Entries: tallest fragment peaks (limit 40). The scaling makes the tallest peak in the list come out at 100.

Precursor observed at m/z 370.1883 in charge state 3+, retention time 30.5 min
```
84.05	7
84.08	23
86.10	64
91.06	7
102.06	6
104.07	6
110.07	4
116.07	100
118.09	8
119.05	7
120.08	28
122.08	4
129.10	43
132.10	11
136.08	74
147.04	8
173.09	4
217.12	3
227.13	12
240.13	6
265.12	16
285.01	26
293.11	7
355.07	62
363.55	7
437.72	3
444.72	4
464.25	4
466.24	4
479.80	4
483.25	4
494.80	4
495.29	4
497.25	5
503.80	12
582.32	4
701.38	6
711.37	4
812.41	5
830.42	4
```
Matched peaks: immonium E-H2O = 84.05 | immonium K-NH3 = 84.08 | immonium L/I = 86.10 | immonium E = 102.06 | y1 = 116.07 | immonium Y = 136.08 | y2 = 217.12 | a2 = 265.12 | b2 = 293.11 | b7-H2O++ = 437.72 | y8-H2O++ = 464.25 | b8++ = 497.25
ID: YEKDDKLTP [85%]; alternatively something else [15%]
Modifications: none; Calculated mass: 1107.5448 Da; Error: -1.6 ppm; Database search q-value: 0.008; Protein: Ezrin (EZR, P15311); Protein positions: 228-236; Protein's organism: Homo sapiens

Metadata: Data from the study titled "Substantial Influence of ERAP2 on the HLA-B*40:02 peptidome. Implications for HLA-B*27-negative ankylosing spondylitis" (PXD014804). Sample from Homo sapiens. Experimental condition: strain: HMy2.C1R transfected with HLA-B*40:02; material: B lymphoblastoid cells; extract: HLA class I-bound peptides (W6/32 immunoaffinity, acid elution). The peptides were analyzed without enzymatic digestion. Acquisition: HCD on Q Exactive.